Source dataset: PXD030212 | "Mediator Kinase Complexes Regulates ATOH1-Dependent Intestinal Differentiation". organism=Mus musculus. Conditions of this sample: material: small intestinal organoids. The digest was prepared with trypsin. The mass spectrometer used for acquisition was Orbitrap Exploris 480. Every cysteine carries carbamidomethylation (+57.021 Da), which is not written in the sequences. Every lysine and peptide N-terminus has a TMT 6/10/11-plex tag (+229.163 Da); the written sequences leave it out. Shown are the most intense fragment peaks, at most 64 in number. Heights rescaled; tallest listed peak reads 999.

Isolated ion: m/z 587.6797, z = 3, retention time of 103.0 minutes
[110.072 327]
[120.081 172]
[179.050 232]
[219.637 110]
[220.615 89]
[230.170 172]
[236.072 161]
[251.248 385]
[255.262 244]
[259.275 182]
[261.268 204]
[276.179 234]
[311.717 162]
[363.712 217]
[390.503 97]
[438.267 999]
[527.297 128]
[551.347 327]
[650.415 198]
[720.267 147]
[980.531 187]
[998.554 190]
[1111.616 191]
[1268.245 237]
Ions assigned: 1111.616: y9, 438.267: b2 +AH, 219.637: b2^2, 551.347: b3 +L, 276.179: b3^2, 650.415: b4 +V, 980.531: y8-H2O, 110.072: immonium H, 120.081: immonium F, 230.170: tag ion
Best candidate: AHLVIEGTFIYLR (confidence 0.90)
Modifications: only the fixed ones; Theoretical neutral mass: 1760.0188 Da; Bond coverage: 3 of 12; Protein match: Collagen alpha-1(XV) chain (Col15a1, O35206)